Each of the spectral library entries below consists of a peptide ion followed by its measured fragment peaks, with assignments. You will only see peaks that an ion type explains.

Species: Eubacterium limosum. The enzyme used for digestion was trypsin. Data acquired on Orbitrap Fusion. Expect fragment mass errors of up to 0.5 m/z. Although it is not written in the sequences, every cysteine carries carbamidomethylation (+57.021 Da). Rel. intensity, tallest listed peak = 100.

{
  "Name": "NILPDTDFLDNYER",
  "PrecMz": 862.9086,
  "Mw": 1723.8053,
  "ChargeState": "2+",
  "moz": [323.19, 341.24, 581.37, 683.90, 692.97, 696.34, 749.49, 853.61, 916.72, 956.60, 1071.63, 1172.62, 1173.61, 1384.69, 1385.65, 1497.75, 1498.81],
  "I": [4, 17, 4, 4, 45, 5, 63, 8, 5, 5, 4, 5, 4, 100, 45, 12, 4],
  "label": ["b(3)-H2O", "b(3)", "y(4)", "y(11)-H2O++", "y(11)++", "y(5)", "y(12)++", "prec-H2O++", "b(8)", "y(7)", "y(8)", "y(9)", "y(9) isotope", "y(11)", "y(11) isotope", "y(12)", "y(12) isotope"]
}
Estimated confidence: very strong

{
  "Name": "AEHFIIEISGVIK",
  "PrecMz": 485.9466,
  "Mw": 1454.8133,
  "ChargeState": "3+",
  "moz": [356.37, 416.34, 429.92, 479.94, 503.40, 504.35, 521.02, 616.43, 617.39, 628.58, 655.51, 711.44, 745.49, 746.50, 840.48, 841.46],
  "I": [5, 6, 5, 100, 13, 3, 4, 12, 3, 4, 2, 4, 9, 3, 5, 2],
  "label": ["b(6)++", "y(4)", "y(8)++", "prec-H2O+++", "y(5)", "y(5) isotope", "b(9)++", "y(6)", "y(6) isotope", "y(11)++", "b(12)++", "b(6)", "y(7)", "y(7) isotope", "b(7)", "b(7) isotope"]
}
Estimated confidence: very strong

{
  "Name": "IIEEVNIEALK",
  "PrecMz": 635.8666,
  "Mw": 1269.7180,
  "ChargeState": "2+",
  "moz": [199.21, 227.15, 460.34, 522.77, 579.46, 627.12, 687.41, 688.38, 786.52, 787.52, 915.58, 916.60, 1044.62, 1045.64, 1124.64],
  "I": [13, 17, 15, 16, 11, 42, 25, 12, 17, 9, 22, 11, 100, 48, 11],
  "label": ["a(2)", "b(2)", "y(4)", "y(9)++", "y(10)++", "prec-H2O++", "y(6)", "y(6) isotope", "y(7)", "y(7) isotope", "y(8)", "y(8) isotope", "y(9)", "y(9) isotope", "b(10)"]
}
Estimated confidence: very strong

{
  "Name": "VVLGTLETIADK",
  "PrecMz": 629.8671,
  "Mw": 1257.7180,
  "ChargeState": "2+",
  "moz": [199.13, 312.30, 333.28, 446.24, 531.02, 547.36, 583.43, 620.72, 676.36, 712.48, 789.57, 873.55, 890.52, 947.55, 948.59, 1042.70, 1060.68, 1061.67],
  "I": [11, 9, 11, 8, 64, 11, 11, 100, 22, 7, 14, 7, 12, 39, 17, 8, 68, 31],
  "label": ["b(2)", "b(3)", "y(3)", "y(4)", "y(10)++", "y(5)", "b(6)", "prec-H2O++", "y(6)", "b(7)", "y(7)", "y(8)-NH3", "y(8)", "y(9)", "y(9) isotope", "y(10)-H2O", "y(10)", "y(10) isotope"]
}
Estimated confidence: very strong